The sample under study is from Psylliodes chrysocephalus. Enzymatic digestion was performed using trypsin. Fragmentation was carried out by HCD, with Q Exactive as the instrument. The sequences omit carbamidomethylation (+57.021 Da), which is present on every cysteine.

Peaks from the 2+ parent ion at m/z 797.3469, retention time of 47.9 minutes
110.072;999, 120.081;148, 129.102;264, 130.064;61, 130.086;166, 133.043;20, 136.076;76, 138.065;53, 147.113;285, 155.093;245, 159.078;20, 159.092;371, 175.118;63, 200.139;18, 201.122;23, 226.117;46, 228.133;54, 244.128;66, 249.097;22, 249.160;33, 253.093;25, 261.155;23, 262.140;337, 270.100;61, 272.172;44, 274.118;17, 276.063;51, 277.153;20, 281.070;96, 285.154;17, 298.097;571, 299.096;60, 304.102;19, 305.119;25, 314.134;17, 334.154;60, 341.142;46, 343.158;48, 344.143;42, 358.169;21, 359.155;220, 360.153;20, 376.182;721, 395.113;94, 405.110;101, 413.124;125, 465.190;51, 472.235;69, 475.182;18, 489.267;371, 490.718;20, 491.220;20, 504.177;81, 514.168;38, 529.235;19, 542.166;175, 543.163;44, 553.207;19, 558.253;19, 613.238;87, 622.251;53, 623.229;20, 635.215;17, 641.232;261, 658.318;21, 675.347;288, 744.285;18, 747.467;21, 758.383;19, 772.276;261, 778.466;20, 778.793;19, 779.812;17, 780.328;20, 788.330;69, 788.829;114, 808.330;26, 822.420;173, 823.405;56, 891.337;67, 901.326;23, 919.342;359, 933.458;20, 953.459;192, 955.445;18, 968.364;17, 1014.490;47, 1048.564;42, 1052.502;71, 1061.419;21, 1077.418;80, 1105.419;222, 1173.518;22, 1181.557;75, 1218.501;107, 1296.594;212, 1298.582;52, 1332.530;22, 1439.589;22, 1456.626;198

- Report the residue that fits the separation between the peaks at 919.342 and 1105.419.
  The gap comes to 186.077. The residue that fits is tryptophan (W), residue mass 186.079.

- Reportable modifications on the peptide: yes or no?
  No modifications to list.

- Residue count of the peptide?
  Number of residues: 12.

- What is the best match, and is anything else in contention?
  HCDEVMFWINDK
Estimated confidence: 0.99

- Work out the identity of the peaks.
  {"y1": 147.11, "y2": 262.14, "y3": 376.18, "y4": 489.27, "y5": 675.35, "y6": 822.42, "y7": 953.46, "y9": 1181.56, "y10": 1296.59, "y11": 1456.63, "b2": 298.10, "b3": 413.12, "b4": 542.17, "b5": 641.23, "b6": 772.28, "b7": 919.34, "b8": 1105.42, "b9": 1218.50, "y1-H2O": 129.10, "y1-NH3": 130.09, "y2-H2O": 244.13, "y3-H2O": 358.17, "y3-NH3": 359.16, "y4-NH3": 472.24, "y5-NH3": 658.32, "y11-NH3": 1439.59, "b3-H2O": 395.11, "b5-H2O": 623.23, "b7-H2O": 901.33, "a2": 270.10, "a4": 514.17, "a5": 613.24, "a6": 744.29, "parent-H2O 2+": 788.33, "parent-NH3 2+": 788.83, "internal-IN-CO": 200.14, "internal-IN": 228.13, "internal-CD": 276.06, "internal-FW": 334.15, "internal-DEV": 344.14, "internal-CDE": 405.11, "internal-DEVM": 475.18, "internal-CDEV": 504.18, "H immonium": 110.07, "F immonium": 120.08, "C(cam) immonium": 133.04, "W immonium": 159.09}

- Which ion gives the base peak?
  The signal at m/z 110.072 corresponds to H immonium, namely the immonium ion of histidine.

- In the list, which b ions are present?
  b2, b3, b4, b5, b6, b7, b8 and b9.